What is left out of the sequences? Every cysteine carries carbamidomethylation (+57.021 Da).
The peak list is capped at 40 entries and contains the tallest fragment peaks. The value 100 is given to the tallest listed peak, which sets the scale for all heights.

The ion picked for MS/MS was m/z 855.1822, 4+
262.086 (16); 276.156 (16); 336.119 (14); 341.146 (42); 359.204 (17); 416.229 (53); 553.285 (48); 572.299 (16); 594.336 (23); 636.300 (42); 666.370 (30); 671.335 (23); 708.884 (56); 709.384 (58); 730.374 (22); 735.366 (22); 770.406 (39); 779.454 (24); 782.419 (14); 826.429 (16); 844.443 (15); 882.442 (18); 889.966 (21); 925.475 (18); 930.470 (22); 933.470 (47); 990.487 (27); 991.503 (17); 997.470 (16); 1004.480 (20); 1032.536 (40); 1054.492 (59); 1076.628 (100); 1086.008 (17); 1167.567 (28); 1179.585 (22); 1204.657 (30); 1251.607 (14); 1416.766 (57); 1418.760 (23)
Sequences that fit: {"KEEVGGAVYVFM(ox)NQAGASFPDQPSLLLHGPSR": "high"}
PTMs: oxidation on M12; Calculated monoisotopic mass: 3416.6823 Da; Precursor mass error: +5.1 ppm; Matched intensity: 60%; Source protein: Integrin alpha-3 (Itga3, Q62470); Location: 336-367
Assigned peaks: int M(ox)N (262.09), int PDQ (341.15), y3 (359.20), y4 (416.23), y5 (553.29), y11-NH3 2+ (594.34), y6 (666.37), b7 (671.34), y13 2+ (708.88), y13 2+ M+1 (709.38), b8 (770.41), y7 (779.45), y14 2+ (782.42), y17 2+ (889.97), y18 2+ (925.48), b9 (933.47), b10 (1032.54), y10 (1076.63), y13 (1416.77)

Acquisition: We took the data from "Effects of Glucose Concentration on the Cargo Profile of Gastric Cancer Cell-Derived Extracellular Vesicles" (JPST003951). Material from Mus musculus was analysed. The sample: strain: GAN-KP gastric cancer cells; material: extracellular vesicles from conditioned medium. The proteins underwent trypsin digestion. Tandem mass spectra were obtained on Q Exactive.